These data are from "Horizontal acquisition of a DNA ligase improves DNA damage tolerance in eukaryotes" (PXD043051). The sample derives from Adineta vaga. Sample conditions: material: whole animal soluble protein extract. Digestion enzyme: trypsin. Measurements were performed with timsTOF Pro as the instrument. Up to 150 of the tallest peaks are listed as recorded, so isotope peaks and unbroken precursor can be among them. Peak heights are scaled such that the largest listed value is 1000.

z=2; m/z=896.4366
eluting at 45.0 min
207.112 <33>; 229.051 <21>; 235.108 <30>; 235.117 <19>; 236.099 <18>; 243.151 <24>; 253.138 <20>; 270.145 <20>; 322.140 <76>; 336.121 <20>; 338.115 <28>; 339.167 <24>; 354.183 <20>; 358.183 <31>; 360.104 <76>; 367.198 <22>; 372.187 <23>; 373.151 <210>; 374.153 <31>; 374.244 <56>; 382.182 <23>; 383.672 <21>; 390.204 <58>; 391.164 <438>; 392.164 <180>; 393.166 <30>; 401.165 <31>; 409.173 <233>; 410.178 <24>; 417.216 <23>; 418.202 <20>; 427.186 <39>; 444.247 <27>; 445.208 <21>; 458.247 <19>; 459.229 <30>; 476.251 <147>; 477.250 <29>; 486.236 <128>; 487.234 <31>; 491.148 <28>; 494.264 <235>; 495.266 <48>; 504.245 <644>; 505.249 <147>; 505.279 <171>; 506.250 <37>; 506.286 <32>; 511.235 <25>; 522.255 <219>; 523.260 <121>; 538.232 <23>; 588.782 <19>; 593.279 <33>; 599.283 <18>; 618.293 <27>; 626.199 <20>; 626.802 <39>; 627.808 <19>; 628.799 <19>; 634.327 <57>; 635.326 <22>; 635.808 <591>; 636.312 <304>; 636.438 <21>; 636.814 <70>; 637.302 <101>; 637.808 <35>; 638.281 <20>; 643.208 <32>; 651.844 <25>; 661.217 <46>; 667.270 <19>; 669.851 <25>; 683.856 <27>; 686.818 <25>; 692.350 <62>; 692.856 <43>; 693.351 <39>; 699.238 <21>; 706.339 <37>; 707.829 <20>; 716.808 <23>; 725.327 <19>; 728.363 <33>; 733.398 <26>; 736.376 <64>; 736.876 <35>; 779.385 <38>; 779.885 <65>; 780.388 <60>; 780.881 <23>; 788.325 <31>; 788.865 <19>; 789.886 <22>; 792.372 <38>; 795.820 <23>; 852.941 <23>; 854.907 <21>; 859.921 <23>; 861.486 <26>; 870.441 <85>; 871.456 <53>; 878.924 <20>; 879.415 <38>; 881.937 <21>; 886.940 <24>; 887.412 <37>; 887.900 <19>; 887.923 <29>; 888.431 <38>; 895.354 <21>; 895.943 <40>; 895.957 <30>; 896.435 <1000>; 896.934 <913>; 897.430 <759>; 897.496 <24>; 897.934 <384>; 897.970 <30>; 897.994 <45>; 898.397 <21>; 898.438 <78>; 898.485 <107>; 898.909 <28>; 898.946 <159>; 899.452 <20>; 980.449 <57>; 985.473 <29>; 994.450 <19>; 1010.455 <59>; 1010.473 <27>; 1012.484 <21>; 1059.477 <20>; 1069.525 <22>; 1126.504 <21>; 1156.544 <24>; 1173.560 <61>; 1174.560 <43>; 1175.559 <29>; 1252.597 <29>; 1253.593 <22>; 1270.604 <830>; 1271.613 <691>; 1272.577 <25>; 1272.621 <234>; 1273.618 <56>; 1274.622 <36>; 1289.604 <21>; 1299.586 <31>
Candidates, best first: unidentified
Precursor neutral mass: 1790.859 Da